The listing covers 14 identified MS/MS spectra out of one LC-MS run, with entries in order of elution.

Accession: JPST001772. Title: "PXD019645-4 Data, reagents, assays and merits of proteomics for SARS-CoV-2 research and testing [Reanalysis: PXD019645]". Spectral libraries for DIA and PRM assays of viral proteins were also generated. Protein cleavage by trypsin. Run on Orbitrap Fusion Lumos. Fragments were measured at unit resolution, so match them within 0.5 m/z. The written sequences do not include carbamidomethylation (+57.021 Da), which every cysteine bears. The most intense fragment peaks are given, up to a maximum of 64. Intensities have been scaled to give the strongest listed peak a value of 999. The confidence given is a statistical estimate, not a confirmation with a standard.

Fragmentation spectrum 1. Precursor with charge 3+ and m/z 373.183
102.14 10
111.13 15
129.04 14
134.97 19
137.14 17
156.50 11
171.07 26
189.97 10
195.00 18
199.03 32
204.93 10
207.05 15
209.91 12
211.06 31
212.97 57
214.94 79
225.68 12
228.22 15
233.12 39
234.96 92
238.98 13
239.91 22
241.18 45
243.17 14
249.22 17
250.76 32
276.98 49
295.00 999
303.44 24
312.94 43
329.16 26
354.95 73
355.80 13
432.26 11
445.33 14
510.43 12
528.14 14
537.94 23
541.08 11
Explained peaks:
295.00	b2+ or y6++
Best hit: FM(ox)AYLSQGGK (prob. 85%); something unlisted (prob. 15%)
Formula: C50H76N12O15S
Theoretical neutral mass: 1116.5274 Da

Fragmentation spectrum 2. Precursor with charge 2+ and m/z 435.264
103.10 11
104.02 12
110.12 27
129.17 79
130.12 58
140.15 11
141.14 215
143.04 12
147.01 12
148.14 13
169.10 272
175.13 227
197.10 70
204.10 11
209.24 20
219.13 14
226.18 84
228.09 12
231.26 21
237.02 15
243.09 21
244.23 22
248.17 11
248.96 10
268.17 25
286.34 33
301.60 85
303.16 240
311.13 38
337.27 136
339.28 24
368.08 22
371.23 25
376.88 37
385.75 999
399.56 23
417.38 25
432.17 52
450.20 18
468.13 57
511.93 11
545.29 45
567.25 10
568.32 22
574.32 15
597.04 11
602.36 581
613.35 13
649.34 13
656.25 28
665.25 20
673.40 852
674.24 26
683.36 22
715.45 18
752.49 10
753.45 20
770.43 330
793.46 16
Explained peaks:
175.13	y1+
303.16	y2+
432.17	y3+
545.29	y4+
602.36	y5+
301.60	y5++
673.40	y6+
337.27	y6++
770.43	y7+
385.75	y7++
197.10	b2+
268.17	b3+
169.10	a2+
674.24	y6+ iso1
Best hit: VPAGLEKR (prob. 99%)
Formula: C38H68N12O11
Theoretical neutral mass: 868.5131 Da

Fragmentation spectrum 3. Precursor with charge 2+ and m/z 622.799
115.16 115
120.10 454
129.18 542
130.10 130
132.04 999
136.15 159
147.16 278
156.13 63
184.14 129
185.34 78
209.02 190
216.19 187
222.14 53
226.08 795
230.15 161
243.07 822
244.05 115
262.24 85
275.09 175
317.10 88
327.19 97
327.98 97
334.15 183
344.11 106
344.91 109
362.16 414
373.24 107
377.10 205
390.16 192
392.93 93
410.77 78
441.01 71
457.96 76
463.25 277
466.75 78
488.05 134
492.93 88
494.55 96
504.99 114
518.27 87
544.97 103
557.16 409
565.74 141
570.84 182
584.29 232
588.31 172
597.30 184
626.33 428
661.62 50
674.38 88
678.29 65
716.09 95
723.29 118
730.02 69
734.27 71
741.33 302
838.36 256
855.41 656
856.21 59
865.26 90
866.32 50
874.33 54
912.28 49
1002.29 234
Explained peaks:
147.16	y1+
275.09	y2+
463.25	y4+
626.33	y5+
741.33	y6+
855.41	y7+
565.74	y9++
243.07	b2+
390.16	b3+
723.29	y6-H2O+
838.36	y7-NH3+
226.08	b2-NH3+
865.26	b7-H2O+
362.16	y3+ or a3+
120.10	imm F
136.15	imm Y
856.21	y7+ iso1
Best hit: NQFNDYTSKK (prob. 99%)
Formula: C54H81N15O19
Theoretical neutral mass: 1243.5833 Da

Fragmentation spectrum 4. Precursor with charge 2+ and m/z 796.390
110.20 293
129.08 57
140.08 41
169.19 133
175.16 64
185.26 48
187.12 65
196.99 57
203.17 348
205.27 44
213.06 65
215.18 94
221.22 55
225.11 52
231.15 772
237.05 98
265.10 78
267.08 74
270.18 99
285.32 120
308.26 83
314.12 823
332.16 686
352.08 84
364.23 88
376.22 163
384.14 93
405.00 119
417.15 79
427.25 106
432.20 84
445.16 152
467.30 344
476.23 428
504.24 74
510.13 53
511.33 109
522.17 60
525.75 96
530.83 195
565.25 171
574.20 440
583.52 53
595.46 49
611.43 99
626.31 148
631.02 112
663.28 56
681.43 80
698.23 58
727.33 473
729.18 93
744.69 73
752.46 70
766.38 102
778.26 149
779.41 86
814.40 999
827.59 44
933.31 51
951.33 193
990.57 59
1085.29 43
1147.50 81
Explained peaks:
175.16	y1+
376.22	y3+
626.31	y5+
727.33	y6+
814.40	y7+
951.33	y8+
476.23	y8++
525.75	y9++
1147.50	y10+
574.20	y10++
631.02	y11++
681.43	y12++
231.15	b2+
332.16	b3+
445.16	b4+
522.17	y4-NH3+
467.30	y8-H2O++
565.25	y10-H2O++
213.06	b2-H2O+
314.12	b3-H2O+
427.25	b4-H2O+
203.17	a2+
417.15	a4+
110.20	imm H
Best hit: TETLPVHSTSYSNR (prob. 99%)
Formula: C67H106N20O25
Theoretical neutral mass: 1590.7638 Da

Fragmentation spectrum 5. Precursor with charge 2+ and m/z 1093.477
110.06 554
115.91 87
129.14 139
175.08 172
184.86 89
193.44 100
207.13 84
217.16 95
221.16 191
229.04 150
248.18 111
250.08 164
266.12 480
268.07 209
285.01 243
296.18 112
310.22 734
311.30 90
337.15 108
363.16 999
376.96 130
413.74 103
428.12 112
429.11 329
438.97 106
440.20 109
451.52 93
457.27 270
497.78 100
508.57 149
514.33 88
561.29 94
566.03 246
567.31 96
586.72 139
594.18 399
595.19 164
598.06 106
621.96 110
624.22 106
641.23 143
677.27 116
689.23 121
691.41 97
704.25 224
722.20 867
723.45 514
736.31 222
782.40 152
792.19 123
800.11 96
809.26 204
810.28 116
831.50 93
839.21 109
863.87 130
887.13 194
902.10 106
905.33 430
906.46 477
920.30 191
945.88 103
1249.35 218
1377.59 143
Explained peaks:
175.08	y1+
363.16	y3+
641.23	y5+
905.33	y7+
217.16	b2+
624.22	y5-NH3+
296.18	b3-H2O+
792.19	b7-H2O+
920.30	b8-H2O+
782.40	a7+
110.06	imm H
Best hit: ESPPDFHKPMDTYYDSTR (prob. 90%)
Formula: C96H136N24O33S
Theoretical neutral mass: 2184.9422 Da

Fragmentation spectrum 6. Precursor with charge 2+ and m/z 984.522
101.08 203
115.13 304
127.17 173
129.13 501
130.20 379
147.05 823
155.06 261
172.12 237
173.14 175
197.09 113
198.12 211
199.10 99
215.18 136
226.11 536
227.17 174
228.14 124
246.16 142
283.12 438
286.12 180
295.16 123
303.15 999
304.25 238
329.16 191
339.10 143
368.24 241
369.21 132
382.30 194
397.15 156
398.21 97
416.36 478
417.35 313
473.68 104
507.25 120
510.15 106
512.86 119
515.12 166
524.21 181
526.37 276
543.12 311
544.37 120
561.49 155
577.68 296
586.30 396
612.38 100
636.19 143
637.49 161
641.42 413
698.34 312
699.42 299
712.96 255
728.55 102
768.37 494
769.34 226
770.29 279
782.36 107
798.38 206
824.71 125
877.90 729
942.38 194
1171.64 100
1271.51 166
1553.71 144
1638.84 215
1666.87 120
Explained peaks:
147.05	y1+
246.16	y2+
303.15	y3+
416.36	y4+
544.37	y5+
641.42	y6+
698.34	y7+
877.90	y17++
215.18	b2+
286.12	b3+
543.12	b5+
769.34	b7+
1171.64	b11+
586.30	b11++
712.96	b14++
129.13	y1-H2O+
782.36	y15-H2O++
197.09	b2-H2O+
612.38	a6+
Best hit: VDATRPEATTEVGPQIGVK (prob. 99%)
Formula: C84H142N24O30
Theoretical neutral mass: 1967.0324 Da

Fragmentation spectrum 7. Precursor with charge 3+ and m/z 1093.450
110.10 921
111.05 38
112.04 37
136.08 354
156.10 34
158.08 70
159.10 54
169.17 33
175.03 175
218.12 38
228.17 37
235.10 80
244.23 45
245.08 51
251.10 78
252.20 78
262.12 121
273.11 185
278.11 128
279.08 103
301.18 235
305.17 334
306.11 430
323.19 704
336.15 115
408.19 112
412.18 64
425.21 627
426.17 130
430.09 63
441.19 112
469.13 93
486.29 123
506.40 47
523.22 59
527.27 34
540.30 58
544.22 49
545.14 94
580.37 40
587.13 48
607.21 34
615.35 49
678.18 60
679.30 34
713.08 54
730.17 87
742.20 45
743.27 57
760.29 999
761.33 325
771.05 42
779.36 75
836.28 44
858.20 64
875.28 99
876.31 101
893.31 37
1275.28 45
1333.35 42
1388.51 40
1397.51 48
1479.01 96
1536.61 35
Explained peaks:
175.03	y1+
262.12	y2+
425.21	y3+
540.30	y4+
760.29	y6+
875.28	y7+
1536.61	y13+
1275.28	y21++
1479.01	y24++
323.19	b3+
486.29	b4+
615.35	b5+
730.17	b6+
893.31	b7+
245.08	y2-NH3+
408.19	y3-NH3+
523.22	y4-NH3+
742.20	y6-H2O+
743.27	y6-NH3+
858.20	y7-NH3+
305.17	b3-H2O+
306.11	b3-NH3+
469.13	b4-NH3+
876.31	b7-NH3+
110.10	imm H
136.08	imm Y
426.17	y3+ iso1
761.33	y6+ iso1
Best hit: ANHYEDYGDYWRGDYEVNGVDGYDYSR (prob. 90%)
Formula: C145H188N38O51
Theoretical neutral mass: 3277.3286 Da

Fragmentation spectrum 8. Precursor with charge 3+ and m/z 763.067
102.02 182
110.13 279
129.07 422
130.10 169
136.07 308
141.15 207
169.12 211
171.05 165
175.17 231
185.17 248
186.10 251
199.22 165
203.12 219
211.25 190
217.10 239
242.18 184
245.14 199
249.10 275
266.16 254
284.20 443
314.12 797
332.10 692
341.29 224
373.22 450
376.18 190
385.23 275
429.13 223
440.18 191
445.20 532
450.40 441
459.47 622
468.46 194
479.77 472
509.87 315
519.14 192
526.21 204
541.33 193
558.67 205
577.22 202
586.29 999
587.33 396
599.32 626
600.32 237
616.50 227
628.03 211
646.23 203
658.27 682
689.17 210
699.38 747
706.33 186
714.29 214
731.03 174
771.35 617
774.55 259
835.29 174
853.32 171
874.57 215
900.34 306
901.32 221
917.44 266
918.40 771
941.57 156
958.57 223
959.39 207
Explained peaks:
376.18	y3+
586.29	y5+
958.57	y8+
266.16	b2+
429.13	b3+
706.33	b5+
468.46	b7++
900.34	b15++
129.07	y1-H2O+
941.57	y8-NH3+
249.10	b2-NH3+
526.21	b4-NH3+
689.17	b5-NH3+
917.44	b7-H2O+
918.40	b7-NH3+
245.14	y2-NH3+ or y4++
714.29	y6+ or b12++
110.13	imm H
136.07	imm Y
587.33	y5+ iso1
Best hit: QHYNYQTILPAPFKPLNDK (prob. 99%)
Formula: C107H159N27O29
Theoretical neutral mass: 2286.1797 Da

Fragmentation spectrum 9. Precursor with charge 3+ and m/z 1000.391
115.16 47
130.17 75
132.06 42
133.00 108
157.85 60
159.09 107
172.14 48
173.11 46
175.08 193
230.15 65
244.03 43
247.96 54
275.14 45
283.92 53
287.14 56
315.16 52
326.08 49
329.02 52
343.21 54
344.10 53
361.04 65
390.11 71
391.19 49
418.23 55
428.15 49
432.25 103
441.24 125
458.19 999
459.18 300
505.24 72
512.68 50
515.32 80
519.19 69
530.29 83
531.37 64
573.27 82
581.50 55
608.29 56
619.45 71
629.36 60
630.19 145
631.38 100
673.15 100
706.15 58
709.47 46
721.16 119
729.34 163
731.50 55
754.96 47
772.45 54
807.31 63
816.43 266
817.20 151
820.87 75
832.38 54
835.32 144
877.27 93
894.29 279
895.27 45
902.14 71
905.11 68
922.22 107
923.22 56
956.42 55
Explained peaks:
175.08	y1+
458.19	y3+
573.27	y4+
630.19	y5+
729.34	y6+
816.43	y7+
432.25	b3+
721.16	b5+
835.32	b6+
922.22	b7+
343.21	y2-H2O+
441.24	y3-NH3+
133.00	a1+
247.96	a2+
894.29	a7+
159.09	imm W
459.18	y3+ iso1
923.22	b7+ iso1
Best hit: CDRECNSPGCGWDGGDCSLSVGDPWR (prob. 90%)
Formula: C119H175N39O45S4
Theoretical neutral mass: 2998.1487 Da

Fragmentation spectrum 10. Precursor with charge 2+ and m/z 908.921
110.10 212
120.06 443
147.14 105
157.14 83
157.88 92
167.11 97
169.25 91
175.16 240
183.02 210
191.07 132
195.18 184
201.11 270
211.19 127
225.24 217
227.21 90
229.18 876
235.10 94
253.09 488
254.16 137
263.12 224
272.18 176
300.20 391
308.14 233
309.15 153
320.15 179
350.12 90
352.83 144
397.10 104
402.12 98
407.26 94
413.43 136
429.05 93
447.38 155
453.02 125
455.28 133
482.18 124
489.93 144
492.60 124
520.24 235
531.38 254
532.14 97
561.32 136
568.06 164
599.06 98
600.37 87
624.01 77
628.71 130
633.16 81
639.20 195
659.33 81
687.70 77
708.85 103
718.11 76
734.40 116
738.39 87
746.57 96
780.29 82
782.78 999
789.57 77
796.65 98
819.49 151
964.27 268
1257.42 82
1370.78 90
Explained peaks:
175.16	y1+
568.06	y4+
639.20	y5+
738.39	y6+
964.27	y8+
1370.78	y12+
229.18	b2+
300.20	b3+
447.38	b4+
157.14	y1-H2O+
320.15	y2-H2O+
211.19	b2-H2O+
201.11	a2+
272.18	a3+
120.06	imm F
Best hit: VEAFGDFSPEVAETYR (prob. 99%)
Formula: C82H117N19O28
Theoretical neutral mass: 1815.8315 Da

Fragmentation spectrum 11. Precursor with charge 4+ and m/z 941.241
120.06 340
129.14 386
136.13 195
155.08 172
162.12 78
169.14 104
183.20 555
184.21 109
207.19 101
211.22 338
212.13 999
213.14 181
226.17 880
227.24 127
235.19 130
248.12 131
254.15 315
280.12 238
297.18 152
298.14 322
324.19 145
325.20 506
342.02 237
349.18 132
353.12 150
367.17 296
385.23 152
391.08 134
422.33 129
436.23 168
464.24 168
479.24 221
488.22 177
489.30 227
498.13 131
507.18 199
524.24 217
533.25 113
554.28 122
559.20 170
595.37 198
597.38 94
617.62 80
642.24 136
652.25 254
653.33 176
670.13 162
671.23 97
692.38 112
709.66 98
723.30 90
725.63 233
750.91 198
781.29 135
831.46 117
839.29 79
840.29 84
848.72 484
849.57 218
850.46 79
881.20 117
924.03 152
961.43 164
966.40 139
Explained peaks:
248.12	y2+
524.24	y4+
781.29	y6+
966.40	y8+
848.72	y15++
725.63	y20+++
235.19	b2+
436.23	b5+
507.18	b6+
254.15	b6++
670.13	b7+
881.20	b9+
129.14	y1-H2O+
652.25	y5+ or b7-H2O+
120.06	imm F
136.13	imm Y
Best hit: FSSGGAYPNIPLSSPLPGVPKPVFATVDGQEKFETK (prob. 90%)
Formula: C174H265N41O52
Theoretical neutral mass: 3760.9352 Da

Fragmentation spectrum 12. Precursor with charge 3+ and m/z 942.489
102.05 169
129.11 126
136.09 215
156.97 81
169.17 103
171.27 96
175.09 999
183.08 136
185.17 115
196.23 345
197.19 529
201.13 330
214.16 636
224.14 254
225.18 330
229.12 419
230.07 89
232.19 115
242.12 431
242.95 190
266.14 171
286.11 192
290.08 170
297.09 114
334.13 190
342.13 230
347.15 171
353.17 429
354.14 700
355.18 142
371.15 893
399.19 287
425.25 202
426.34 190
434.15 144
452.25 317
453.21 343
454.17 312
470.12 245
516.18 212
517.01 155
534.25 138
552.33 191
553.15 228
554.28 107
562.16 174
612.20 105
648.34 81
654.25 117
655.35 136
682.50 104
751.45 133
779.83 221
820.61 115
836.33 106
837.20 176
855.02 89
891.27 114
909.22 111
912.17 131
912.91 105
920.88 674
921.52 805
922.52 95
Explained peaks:
175.09	y1+
290.08	y2+
779.83	y13++
920.88	y16++
242.12	b2+
371.15	b3+
655.35	y5-NH3+
224.14	b2-H2O+
353.17	b3-H2O+
354.14	b3-NH3+
452.25	b4-H2O+
453.21	b4-NH3+
214.16	a2+
355.18	b3-NH3+ iso1
Best hit: QLEVVESSIPSVGLVEENEDRLIDR (prob. 90%)
Formula: C120H201N33O45
Theoretical neutral mass: 2824.4454 Da

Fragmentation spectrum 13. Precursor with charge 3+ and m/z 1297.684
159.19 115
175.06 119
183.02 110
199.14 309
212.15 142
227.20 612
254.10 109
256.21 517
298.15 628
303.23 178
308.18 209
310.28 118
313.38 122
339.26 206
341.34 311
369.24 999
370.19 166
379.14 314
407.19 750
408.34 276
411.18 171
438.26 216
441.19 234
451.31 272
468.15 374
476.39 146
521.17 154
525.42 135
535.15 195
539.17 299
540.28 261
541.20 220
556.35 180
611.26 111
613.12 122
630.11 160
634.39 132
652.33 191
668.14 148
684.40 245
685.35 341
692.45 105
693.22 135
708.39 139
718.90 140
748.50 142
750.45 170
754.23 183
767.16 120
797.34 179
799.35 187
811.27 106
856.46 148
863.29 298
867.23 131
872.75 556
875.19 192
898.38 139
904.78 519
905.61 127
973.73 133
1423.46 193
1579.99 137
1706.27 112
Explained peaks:
175.06	y1+
303.23	y2+
339.26	y6++
748.50	y7+
863.29	y8+
904.78	y17++
227.20	b2+
298.15	b3+
369.24	b4+
652.33	b7-H2O+
199.14	a2+
370.19	b4+ iso1
Best hit: LIAALSTPSQQVQESVASCLPPLVPAIKEDAGGM(ox)IQR (prob. 90%)
Formula: C168H284N46O55S2
Theoretical neutral mass: 3890.0282 Da

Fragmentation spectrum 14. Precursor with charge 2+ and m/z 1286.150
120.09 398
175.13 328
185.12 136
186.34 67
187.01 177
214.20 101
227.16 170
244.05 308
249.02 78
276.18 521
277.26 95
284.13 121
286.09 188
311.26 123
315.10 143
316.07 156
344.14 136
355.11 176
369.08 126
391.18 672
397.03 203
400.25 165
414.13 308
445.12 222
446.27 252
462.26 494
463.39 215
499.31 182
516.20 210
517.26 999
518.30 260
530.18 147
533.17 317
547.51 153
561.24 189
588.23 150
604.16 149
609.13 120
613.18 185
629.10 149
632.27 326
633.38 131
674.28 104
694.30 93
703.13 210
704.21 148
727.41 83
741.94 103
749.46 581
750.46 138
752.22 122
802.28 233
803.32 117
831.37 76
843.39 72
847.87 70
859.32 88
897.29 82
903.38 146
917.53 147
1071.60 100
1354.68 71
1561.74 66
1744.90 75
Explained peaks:
175.13	y1+
446.27	y4+
517.26	y5+
632.27	y6+
802.28	y8+
903.38	y9+
1071.60	y11+
276.18	b2+
391.18	b3+
462.26	b4+
561.24	b5+
674.28	b6+
859.32	b8+
499.31	y5-H2O+
847.87	y16-H2O++
445.12	b4-NH3+
727.41	b7-H2O+
533.17	a5+
831.37	a8+
518.30	y5+ iso1
633.38	y6+ iso1
803.32	y8+ iso1
Best hit: FQDAVLANSFFIM(ox)PATVADATAVR (prob. 99%)
Formula: C116H179N29O35S
Theoretical neutral mass: 2570.2839 Da